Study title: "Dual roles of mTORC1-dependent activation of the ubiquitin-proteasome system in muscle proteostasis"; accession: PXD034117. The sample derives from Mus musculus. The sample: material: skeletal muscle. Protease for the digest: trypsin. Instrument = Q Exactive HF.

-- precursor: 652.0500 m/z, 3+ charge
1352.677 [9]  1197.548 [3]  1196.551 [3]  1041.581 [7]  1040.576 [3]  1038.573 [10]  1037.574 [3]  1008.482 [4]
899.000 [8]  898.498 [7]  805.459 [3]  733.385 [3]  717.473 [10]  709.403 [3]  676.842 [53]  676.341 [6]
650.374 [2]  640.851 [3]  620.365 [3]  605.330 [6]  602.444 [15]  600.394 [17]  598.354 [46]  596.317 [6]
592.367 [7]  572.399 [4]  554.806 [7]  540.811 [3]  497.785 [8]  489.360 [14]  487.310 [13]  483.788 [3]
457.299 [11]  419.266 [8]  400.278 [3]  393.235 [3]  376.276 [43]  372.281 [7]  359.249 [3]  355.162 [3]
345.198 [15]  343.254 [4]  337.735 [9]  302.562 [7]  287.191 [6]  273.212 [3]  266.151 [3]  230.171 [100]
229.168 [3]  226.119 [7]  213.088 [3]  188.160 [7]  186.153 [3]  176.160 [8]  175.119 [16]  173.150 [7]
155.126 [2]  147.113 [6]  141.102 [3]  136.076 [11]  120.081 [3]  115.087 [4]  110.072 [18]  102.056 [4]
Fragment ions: [(376.28, "y(1) +K[TMT6plex]"), (489.36, "y(2) +I"), (602.44, "y(3) +L"), (717.47, "y(4) +D"), (805.46, "y(9)^2"), (345.20, "b(1) +[TMT6plex]-D"), (497.79, "b(4)^2 +K[TMT6plex]YE"), (554.81, "b(5)^2 +N"), (1352.68, "b(7) +ED"), (676.84, "b(7)^2"), (733.39, "b(8)^2 +L"), (359.25, "y(1)-NH3"), (650.37, "K[TMT6plex]YE internal"), (102.06, "immonium E"), (136.08, "immonium Y"), (230.17, "tag ion")]
Rank 1: [TMT6plex]-DK[TMT6plex]YENEDLIK[TMT6plex]
Confidence: 0.90
PTMs: a TMT 6/10/11-plex tag on the N-terminus, a TMT 6/10/11-plex tag on K2 and a TMT 6/10/11-plex tag on K10 | Molecular formula: C79[13C]12H147N16[15N]3O27 | Calculated mass: 1953.1027 Da | Matched intensity: 48% | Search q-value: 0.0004 | Source protein: Coiled-coil domain-containing protein 25 (Ccdc25, Q78PG9) | Residues: 22-31 | Taxon: Mus musculus | Order taken from the database: K2-E4